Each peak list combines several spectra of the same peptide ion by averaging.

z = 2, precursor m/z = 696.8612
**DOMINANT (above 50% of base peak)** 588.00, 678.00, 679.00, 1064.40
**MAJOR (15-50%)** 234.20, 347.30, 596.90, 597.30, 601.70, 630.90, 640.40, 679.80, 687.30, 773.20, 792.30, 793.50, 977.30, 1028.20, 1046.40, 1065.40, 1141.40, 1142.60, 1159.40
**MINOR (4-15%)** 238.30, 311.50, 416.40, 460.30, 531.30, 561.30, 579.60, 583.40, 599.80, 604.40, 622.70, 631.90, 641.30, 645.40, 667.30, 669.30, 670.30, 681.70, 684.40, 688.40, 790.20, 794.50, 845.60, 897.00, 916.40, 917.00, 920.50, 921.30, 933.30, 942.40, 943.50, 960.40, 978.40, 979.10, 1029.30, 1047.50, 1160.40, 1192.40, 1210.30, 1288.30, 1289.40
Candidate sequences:
1. ISQSGQTC[Carbamidomethyl]ALLSK (prob. 99%)
Elemental formula: C57H101N17O21S
Bond coverage: 10 of 12
Taxon: Escherichia coli
Order not shown by the fragments: T7-C8, S12-K13
Explained peaks: 234.20 = y2; 347.30 = y3; 460.30 = y4; 531.30 = y5; 792.30 = y7; 920.50 = y8; 977.30 = y9; 1064.40 = y10; 1192.40 = y11; 596.90 = y11++; 640.40 = y12++; 933.30 = b9; 1046.40 = b10; 1159.40 = b11; 960.40 = y9-NH3; 684.40 = b7-H2O; 916.40 = b9-NH3; 1141.40 = b11-H2O; 978.40 = y9 isotope; 1047.50 = b10 isotope; 1065.40 = y10 isotope; 1142.60 = b11-H2O isotope; 1160.40 = b11 isotope

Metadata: This one is from Escherichia coli. How were the ions fragmented? By CID. MS2 resolution: low (0.5 m/z tolerance).